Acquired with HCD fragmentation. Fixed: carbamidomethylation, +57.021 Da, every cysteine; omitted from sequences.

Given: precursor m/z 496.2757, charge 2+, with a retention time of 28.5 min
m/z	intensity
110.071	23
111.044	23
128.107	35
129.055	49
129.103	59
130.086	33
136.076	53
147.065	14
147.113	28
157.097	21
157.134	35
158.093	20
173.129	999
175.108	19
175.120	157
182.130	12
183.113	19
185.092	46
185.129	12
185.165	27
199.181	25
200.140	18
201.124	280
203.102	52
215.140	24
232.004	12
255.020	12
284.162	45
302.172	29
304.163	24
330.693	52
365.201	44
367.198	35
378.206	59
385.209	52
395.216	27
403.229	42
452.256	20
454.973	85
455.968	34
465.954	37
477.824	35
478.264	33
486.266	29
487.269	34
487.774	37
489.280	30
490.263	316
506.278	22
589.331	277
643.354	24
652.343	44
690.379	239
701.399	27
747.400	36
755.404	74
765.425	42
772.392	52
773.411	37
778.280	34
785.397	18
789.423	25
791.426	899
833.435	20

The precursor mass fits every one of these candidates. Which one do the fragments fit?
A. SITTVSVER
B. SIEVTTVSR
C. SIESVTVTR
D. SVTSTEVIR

Selected: A, SITTVSVER. For the b and y ions, the match counts are 9 for A, 3 for B, 3 for C and 2 for D.

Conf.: confident, 99%
Marked peaks: 173.129: a2+, 791.426: y7+, 490.263: y4+, 201.124: b2+, 589.331: y5+, 690.379: y6+, 175.120: y1+, 203.102: int(TT), 385.209: b4-H2O+, 185.092: int(TT-H2O), 284.162: b3-H2O+, 403.229: y3+, 487.774: parent-H2O++ M+1, 773.411: y7-H2O+, 487.269: parent-H2O++, 302.172: b3+, 304.163: y2+, 215.140: int(IT), 158.093: y1-NH3+, 175.108: int(TT-CO), 183.113: b2-H2O+